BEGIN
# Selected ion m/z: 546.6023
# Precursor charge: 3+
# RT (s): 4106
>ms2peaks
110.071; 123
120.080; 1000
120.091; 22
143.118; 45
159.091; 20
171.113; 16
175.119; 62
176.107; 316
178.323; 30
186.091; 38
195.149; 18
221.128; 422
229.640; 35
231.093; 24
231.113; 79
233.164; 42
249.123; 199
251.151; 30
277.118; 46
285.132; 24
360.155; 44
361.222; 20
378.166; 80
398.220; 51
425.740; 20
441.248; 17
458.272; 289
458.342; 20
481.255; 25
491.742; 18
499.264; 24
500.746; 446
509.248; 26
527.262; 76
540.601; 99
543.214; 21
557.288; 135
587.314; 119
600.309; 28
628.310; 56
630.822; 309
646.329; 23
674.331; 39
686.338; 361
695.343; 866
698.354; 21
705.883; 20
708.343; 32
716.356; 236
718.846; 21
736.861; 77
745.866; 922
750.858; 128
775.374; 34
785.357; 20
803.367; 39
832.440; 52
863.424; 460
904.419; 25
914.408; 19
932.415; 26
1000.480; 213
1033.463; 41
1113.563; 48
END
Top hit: FTEFLHFEEPSVR
Est. probability: 0.99
PTMs: none | Chemical formula: C77H108N18O22 | Calculated monoisotopic mass: 1636.7886 Da | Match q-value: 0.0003 | Neutral mass: 1636.785 Da
Peak annotations:
175.12 → y(1)
361.22 → y(3)
458.27 → y(4)
229.64 → y(4)^2
587.31 → y(5)
716.36 → y(6)
863.42 → y(7)
1000.48 → y(8)
500.75 → y(8)^2
1113.56 → y(9)
557.29 → y(9)^2
630.82 → y(10)^2
695.34 → y(11)^2
745.87 → y(12)^2
249.12 → b(2)
378.17 → b(3)
775.37 → b(6)
441.25 → y(4)-17
491.74 → y(8)-18^2
686.34 → y(11)-18^2
736.86 → y(12)-18^2
231.11 → b(2)-18
360.16 → b(3)-18
221.13 → a(2)
540.60 → precursor-18^3
251.15 → LH internal
277.12 → EF internal
285.13 → HF internal
398.22 → FLH internal
527.26 → EFLH internal
110.07 → immonium H
120.08 → immonium F

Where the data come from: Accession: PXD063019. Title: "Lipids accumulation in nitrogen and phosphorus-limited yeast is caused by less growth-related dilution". Organisms in this study: Yarrowia lipolytica and Rhodotorula toruloides. Cryomilled cells lysed in SDS, reduced, NEM-alkylated, methanol-chloroform precipitated, UPS2 spiked, LysC/trypsin digested, medium-pH reverse-phase fractionated into 24 fractions; label-free DDA on nLC-1200 with Orbitrap Fusion Lumos, 90-min gradient. Experimental condition: strain: IFO0880; material: cells; method: label-free data-dependent acquisition, Orbitrap Fusion Lumos. Protein digestion was performed with trypsin. MS2 fragmentation method: HCD.